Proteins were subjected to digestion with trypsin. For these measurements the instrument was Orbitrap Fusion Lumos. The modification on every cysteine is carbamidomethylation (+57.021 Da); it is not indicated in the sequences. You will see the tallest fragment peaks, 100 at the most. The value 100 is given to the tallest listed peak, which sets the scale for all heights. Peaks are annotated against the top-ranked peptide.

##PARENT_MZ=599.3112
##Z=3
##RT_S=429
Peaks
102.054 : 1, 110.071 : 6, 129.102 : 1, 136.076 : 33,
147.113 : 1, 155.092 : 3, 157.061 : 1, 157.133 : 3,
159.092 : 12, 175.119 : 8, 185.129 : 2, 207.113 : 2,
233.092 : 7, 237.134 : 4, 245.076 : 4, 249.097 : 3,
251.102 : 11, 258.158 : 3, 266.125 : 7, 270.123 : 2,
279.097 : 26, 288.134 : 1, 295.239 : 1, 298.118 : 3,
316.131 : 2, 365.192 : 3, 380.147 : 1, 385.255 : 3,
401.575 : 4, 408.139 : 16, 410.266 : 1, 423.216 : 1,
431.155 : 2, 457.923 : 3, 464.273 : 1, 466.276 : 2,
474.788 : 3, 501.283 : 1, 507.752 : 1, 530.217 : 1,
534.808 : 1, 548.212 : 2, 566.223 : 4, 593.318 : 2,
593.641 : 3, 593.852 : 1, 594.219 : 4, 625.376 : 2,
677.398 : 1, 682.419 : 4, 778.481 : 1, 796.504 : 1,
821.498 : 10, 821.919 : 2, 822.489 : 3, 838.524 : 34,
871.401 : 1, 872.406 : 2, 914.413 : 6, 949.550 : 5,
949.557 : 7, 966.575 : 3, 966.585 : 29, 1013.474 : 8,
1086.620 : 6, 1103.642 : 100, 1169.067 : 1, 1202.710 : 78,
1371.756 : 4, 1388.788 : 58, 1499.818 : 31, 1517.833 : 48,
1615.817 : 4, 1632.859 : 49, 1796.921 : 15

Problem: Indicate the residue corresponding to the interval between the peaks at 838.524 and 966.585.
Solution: Observed 128.061, residue mass 128.059, matched to glutamine (Q).

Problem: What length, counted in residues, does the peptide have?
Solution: Its length is 14 residues.

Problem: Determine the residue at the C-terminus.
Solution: Arginine [R].

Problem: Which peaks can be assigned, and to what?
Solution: y1+ +R 175.12, y3+ +PI 385.26, y7+ 838.52, y8+ +Q 966.59, y9+ +H 1103.64, y10+ +V 1202.71, y11+ +W 1388.79, y12+ +E 1517.83, y13+ +D 1632.86, b2+ +YD 279.10, b3+ +E 408.14, b4+ +W 594.22, y5-NH3+ 625.38, y7-NH3+ 821.50, y8-NH3+ 949.56, y8-H2O++ 474.79, y9-NH3+ 1086.62, y11-NH3+ 1371.76, y12-H2O+ 1499.82, a2+ 251.10, a3+ 380.15, a4+ 566.22, prec-NH3+++ 593.64, internal-VH 237.13, internal-DE 245.08, internal-TR 258.16, internal-HQ 266.13, internal-EW-CO 288.13, internal-EW-H2O 298.12, internal-EW 316.13, internal-VHQ 365.19, internal-WVH 423.22, internal-DEW 431.16, Imm-E 102.05, Imm-H 110.07, Imm-Y 136.08, Imm-W 159.09

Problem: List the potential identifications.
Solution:
* YDEWVHQPVTRPIR, 99%

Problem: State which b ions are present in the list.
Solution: b2, b3 and b4.